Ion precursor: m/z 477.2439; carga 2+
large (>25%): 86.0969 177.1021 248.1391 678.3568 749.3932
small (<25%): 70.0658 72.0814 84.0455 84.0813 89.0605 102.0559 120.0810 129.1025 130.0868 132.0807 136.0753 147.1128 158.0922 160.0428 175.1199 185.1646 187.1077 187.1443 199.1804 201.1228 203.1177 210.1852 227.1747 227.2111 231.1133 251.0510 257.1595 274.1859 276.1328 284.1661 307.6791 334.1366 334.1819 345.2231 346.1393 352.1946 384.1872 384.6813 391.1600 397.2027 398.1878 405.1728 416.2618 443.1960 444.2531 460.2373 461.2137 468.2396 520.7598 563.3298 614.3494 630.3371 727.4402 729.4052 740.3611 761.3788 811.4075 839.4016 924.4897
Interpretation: (cam)-FADFAAVR (confidence 85%)
PTMs: carbamidomethylation on the N-terminus; Matched intensity: 52%; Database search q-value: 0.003; Protein: Phragmoplastin DRP1C (DRP1C, Q8LF21); Protein's organism: Arabidopsis thaliana; Residues the ladder does not order: none
Matched peaks: y1 at 175.1199; y2 at 274.1859; y3 at 345.2231; y4 at 416.2618; y5 at 563.3298; y6 at 678.3568; y7 at 749.3932; b2 at 276.1328; b3 at 391.1600; y1-NH3 at 158.0922; y2-NH3 at 257.1595; a1 at 177.1021; a2 at 248.1391; p-H2O²⁺ at 468.2396; internal ADF at 334.1366; immonium V at 72.0814; immonium F at 120.0810

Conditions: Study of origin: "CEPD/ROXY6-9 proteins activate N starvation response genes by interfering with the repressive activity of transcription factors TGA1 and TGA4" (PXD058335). This one is from Arabidopsis thaliana. Sample details: strain: Col-0; material: root; treatment: biotin 150 µM, 1 h; extract: streptavidin pull-down of biotinylated proteins. Digestion protease: trypsin. Source instrument: Q Exactive HF. The peak lists were processed by MaxQuant, which moves fragments of known charge to their 1+ m/z.